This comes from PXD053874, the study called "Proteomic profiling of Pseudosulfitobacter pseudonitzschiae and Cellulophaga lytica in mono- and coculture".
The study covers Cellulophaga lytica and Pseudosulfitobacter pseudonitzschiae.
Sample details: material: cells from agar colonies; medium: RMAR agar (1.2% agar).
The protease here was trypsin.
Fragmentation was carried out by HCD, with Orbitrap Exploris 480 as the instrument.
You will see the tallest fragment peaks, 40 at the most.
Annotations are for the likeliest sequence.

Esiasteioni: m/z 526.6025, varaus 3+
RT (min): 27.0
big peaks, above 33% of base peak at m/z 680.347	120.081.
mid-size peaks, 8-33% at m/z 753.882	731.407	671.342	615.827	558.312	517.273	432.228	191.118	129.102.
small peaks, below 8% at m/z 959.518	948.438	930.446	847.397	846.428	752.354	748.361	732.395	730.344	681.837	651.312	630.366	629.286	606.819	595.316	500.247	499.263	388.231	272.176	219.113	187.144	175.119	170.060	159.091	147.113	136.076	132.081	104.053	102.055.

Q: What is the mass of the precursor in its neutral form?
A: Subtract 1.00728 from the m/z and multiply the result by 3: 1576.786 Da.

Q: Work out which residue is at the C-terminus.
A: Arginine, symbol R.

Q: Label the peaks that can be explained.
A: 102.055 (immonium E) | 120.081 (immonium F) | 175.119 (y1) | 191.118 (a2) | 219.113 (b2) | 388.231 (y3) | 499.263 (y4-H2O) | 500.247 (y4-NH3) | 517.273 (y4) | 558.312 (y9++) | 606.819 (y10-H2O++) | 615.827 (y10++) | 671.342 (y11-H2O++) | 680.347 (y11++) | 731.407 (y6) | 753.882 (y12++) | 846.428 (y7) | 847.397 (b7) | 948.438 (b8) | 959.518 (y8)

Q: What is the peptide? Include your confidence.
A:
* AFEDRLDTIENVR, confident, 99%

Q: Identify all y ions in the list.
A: y1, y3, y4, y6, y7, y8, y9, y10, y11 and y12.

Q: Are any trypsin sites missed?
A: 1 missed, following R5.

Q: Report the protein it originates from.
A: Biotin synthase (bioB, F0REQ6, Cellulophaga lytica), residues 171 to 183.

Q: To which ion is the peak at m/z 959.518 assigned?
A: It is y8 at m/z 959.518: the last 8 residues (LDTIENVR), charge 1+.